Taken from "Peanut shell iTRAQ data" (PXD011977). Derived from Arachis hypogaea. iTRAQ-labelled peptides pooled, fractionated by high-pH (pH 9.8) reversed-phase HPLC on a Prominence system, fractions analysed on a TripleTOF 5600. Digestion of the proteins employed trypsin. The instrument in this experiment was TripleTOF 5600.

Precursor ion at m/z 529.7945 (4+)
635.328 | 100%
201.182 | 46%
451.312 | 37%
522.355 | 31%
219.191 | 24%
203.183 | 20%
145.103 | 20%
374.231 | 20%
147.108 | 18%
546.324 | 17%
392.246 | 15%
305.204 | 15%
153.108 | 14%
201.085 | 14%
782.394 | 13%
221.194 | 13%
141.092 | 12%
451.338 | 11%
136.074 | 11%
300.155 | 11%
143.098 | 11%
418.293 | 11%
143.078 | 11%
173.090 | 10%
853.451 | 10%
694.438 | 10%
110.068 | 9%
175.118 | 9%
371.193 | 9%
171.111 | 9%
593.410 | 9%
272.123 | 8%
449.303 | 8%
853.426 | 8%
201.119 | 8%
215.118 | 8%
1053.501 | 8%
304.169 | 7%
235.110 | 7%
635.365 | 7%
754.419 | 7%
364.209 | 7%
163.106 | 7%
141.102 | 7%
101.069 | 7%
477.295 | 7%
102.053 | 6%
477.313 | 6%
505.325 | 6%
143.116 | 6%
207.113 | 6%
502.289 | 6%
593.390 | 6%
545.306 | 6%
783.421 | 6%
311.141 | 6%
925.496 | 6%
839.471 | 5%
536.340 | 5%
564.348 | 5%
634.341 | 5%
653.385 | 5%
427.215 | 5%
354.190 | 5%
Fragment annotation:
ion	m/z
Imm-E	102.053
internal AAE	272.123
internal AEV	300.155
internal AAEV	371.193
b1	392.246
y1	451.312
b2-H2O	502.289
y2-NH3	505.325
y2	522.355
y3	593.390
b3	635.328
y4	694.438
b4	782.394
b5	853.426
b7	1053.501
ID: (itraq8)-SQDFAAEVAAQTAAK(itraq8)
Probability correct: 99%
Backbone bonds with an ion: 9 of 14 | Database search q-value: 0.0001 | From protein: Elongation factor Ts, mitochondrial (EFTS, A0A444YZQ9) | Protein positions: 954-968 | Organism: Arachis hypogaea | Order not fixed by the main ion series: Q2-D3, A6-E7, V8-Q11